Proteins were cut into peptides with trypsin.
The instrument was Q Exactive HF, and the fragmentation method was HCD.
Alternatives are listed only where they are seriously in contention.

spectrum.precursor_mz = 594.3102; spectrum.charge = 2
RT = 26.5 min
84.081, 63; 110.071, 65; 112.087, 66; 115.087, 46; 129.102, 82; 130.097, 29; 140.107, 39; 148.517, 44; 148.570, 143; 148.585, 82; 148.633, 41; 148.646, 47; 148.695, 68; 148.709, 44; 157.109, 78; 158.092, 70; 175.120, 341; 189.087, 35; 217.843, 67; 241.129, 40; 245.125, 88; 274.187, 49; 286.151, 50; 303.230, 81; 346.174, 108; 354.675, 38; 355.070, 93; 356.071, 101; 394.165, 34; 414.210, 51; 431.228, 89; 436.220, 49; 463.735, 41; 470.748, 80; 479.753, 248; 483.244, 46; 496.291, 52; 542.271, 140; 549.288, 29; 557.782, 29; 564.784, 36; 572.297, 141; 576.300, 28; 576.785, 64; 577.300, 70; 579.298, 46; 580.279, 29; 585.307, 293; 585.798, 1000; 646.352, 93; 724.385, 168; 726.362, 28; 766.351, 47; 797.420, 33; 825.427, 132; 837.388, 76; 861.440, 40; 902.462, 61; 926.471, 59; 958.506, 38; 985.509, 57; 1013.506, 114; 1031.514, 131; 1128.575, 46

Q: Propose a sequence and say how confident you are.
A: REQQPSVTSR [0.99]

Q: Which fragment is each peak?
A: 112.087 immonium R-NH3, 157.109 y1-H2O, 158.092 y1-NH3, 175.120 y1, 189.087 int TS, 245.125 y2-NH3, 286.151 b2, 346.174 y3-NH3, 354.675 b6-H2O 2+, 414.210 b3, 463.735 b8 2+, 542.271 b4, 585.307 p-H2O 2+, 585.798 p-NH3 2+, 646.352 y6, 726.362 b6, 825.427 b7, 902.462 y8, 926.471 b8, 985.509 a9, 1013.506 b9, 1031.514 y9